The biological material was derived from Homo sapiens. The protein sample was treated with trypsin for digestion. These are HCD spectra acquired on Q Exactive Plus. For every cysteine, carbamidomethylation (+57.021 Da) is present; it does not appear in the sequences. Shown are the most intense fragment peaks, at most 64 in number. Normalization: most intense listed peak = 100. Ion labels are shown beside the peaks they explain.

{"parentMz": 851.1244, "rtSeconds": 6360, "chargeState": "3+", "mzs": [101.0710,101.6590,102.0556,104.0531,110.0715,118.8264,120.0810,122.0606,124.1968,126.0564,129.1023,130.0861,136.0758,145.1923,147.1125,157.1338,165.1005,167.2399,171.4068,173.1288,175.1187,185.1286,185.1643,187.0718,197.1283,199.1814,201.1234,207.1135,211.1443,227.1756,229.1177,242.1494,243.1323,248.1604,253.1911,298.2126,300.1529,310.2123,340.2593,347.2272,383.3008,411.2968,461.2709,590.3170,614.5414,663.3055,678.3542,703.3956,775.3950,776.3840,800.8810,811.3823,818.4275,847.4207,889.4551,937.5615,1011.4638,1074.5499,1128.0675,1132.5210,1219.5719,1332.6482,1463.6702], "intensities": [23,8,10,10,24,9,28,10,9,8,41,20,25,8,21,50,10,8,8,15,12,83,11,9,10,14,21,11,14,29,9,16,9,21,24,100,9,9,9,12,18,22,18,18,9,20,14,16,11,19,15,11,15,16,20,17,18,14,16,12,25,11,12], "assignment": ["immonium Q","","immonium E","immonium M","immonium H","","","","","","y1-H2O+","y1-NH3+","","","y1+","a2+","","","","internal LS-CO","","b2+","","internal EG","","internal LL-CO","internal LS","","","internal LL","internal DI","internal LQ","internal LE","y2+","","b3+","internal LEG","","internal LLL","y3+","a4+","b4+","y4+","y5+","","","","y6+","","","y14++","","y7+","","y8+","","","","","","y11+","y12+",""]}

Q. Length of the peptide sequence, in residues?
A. Residues: 23.

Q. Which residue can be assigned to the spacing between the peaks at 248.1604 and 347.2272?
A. The separation is 99.0668, consistent with valine (V) at residue mass 99.0684.

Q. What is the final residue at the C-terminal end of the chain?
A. Residue: lysine (K).

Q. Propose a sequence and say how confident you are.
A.
- ALLLLEGLQHMLSDQADIENVTK (secure)

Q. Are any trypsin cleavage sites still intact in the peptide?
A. None.

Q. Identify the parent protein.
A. Serine/threonine-protein kinase ULK1 (ULK1, O75385), residues 1010 to 1032.